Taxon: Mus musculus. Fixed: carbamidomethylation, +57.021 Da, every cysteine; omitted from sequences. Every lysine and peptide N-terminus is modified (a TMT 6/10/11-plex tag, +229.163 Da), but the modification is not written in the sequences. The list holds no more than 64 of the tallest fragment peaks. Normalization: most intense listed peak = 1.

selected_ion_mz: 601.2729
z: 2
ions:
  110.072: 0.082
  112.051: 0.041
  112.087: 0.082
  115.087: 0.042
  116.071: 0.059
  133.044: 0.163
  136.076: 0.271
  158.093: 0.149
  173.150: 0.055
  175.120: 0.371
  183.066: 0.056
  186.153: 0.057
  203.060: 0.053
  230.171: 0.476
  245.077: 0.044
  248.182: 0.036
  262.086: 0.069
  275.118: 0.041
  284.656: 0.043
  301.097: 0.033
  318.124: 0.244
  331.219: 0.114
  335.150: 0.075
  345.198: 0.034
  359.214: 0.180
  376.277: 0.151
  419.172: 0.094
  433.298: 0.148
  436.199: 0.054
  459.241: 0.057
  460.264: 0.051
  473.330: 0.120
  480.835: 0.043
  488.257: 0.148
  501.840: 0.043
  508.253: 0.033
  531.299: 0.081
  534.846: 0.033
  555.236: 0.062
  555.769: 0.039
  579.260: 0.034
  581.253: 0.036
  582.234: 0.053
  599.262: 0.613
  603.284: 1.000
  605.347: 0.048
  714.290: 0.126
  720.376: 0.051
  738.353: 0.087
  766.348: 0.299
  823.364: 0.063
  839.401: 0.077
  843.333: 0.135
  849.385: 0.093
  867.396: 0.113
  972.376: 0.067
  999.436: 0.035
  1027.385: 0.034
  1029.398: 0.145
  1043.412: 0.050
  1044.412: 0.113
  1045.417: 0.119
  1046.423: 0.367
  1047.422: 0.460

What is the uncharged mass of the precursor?
1200.531 Da, where the mass equals 2 times (m/z − 1.00728).

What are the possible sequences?
- EQ(+0.98)N(+0.98)YTCR	confident

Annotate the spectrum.
immonium R-NH3	112.087
immonium C(cam)	133.044
immonium Y	136.076
y1-NH3	158.093
y1	175.120
tag ion	230.171
int Q(+0.98)N(+0.98)	245.077
int TC	262.086
y2-NH3	318.124
a1	331.219
y2	335.150
b1	359.214
y3-NH3	419.172
y3	436.199
a2	460.264
b2	488.257
y4-H2O	581.253
y4-NH3	582.234
y4	599.262
b3	603.284
y5	714.290
a4	738.353
b4	766.348
a5	839.401
y6	843.333
b5-H2O	849.385
b5	867.396

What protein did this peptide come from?
H-2 class I histocompatibility antigen, D-B alpha chain (H2-D1, P01899), residues 278 to 284 (other genes whose proteins hold it: 2).

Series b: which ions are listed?
b1, b2, b3, b4 and b5.

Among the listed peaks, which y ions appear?
y1, y2, y3, y4, y5 and y6.

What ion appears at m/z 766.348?
m/z 766.348 is b4: the first 4 residues (EQNY), charge 1+.